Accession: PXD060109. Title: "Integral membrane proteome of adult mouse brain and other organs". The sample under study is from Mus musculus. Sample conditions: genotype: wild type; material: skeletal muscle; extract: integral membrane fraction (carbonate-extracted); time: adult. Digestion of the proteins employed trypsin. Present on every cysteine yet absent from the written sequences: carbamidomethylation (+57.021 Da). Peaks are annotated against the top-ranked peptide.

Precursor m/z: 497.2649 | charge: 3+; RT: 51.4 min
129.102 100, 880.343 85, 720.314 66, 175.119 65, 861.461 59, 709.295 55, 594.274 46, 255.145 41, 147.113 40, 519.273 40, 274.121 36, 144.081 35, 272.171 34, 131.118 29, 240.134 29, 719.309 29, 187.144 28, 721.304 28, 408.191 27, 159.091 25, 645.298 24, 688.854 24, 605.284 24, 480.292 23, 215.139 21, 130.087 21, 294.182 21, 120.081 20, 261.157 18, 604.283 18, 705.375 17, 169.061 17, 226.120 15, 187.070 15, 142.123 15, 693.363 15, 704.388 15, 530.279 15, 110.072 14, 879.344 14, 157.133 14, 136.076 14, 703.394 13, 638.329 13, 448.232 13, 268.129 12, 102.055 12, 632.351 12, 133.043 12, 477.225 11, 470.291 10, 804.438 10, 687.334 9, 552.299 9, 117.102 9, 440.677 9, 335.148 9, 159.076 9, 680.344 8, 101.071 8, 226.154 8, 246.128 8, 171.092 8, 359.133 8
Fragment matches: 175.119 is y1 | 335.148 is y2 | 448.232 is y3 | 519.273 is y4 | 632.351 is y5 | 703.394 is y6 | 804.438 is y7 | 861.461 is y8 | 552.299 is y10 2+ | 638.329 is y12 2+ | 688.854 is y13 2+ | 215.139 is b2 | 680.344 is y13-NH3 2+ | 187.144 is a2 | 133.043 is imm C(cam)
Proposed peptide: ITGDNKGTAIAICR
Confidence: very high, 99%
Modified residues: only the fixed ones | Molecular formula: C61H108N20O21S | Backbone bonds with an ion: 11 of 13 | From protein: Sarcoplasmic/endoplasmic reticulum calcium ATPase 1 (Atp2a1, Q8R429) | Taxon: Mus musculus | Stretches of unproven order: G3-D4, N5-K6